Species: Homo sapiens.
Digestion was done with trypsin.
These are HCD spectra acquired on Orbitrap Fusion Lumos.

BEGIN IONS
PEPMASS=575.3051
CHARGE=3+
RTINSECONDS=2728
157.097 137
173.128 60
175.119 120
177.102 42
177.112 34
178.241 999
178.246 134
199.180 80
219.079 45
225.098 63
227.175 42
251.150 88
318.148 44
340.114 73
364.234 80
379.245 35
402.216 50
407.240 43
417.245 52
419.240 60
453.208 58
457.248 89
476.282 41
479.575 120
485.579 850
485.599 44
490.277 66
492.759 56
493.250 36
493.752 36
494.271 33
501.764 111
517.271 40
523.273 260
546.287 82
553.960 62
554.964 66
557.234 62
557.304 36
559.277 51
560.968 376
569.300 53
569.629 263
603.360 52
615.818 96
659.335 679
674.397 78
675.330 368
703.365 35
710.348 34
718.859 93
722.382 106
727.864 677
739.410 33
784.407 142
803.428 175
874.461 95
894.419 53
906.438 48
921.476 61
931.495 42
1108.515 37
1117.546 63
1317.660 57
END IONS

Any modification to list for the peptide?
Yes. To report: carbamylation on the N-terminus.

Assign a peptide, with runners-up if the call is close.
[Carbamyl]-LLHSLDQAKEELER (probable)

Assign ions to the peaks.
b1 (157.097) | y1 (175.119) | int. HS (225.098) | int. LH (251.150) | a3 (379.245) | y6^2 (402.216) | b3 (407.240) | y3 (417.245) | int. HSLD (453.208) | y12^3 (485.579) | y8-H2O^2 (492.759) | y8-NH3^2 (493.250) | y8-NH3^2 13C (493.752) | b4 (494.271) | y8^2 (501.764) | y13^3 (523.273) | y4 (546.287) | y9^2 (559.277) | p-H2O^3 (569.300) | p-NH3^3 (569.629) | y10^2 (615.818) | y11^2 (659.335) | y5 (675.330) | y12-H2O^2 (718.859) | b6 (722.382) | y12^2 (727.864) | y13^2 (784.407) | y6 (803.428) | y7 (874.461) | b8 (921.476) | y9 (1117.546) | y11 (1317.660)